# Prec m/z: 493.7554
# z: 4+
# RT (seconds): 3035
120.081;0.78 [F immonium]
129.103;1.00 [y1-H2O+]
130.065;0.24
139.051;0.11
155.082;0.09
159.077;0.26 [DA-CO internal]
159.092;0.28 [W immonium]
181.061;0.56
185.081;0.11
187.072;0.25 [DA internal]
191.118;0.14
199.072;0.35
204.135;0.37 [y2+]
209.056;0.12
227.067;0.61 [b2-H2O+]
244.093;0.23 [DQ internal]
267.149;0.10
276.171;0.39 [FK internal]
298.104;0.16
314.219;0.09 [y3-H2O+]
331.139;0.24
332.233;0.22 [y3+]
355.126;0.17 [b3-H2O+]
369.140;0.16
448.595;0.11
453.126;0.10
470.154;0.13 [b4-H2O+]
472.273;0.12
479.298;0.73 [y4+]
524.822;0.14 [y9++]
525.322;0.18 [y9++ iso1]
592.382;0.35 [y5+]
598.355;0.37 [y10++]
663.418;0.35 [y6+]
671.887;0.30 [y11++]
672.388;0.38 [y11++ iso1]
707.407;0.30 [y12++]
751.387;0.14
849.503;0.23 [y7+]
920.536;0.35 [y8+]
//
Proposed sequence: EDQDAAFFKAWAIFKGK
Match confidence: high, 99%
PTMs: none
Elemental formula: C94H134N22O25
Calculated mass: 1970.9890 Da
Matched intensity: 75%
Protein: Interferon regulatory factor 9 (IRF9, Q00978)
Residues: 52-68
Species: Homo sapiens
Measured neutral mass: 1970.992 Da
Order not shown by the fragments: E1-A5, G16-K17

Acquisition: Sample organism: Homo sapiens. Proteins were proteolysed with trypsin. Precursors were fragmented using HCD.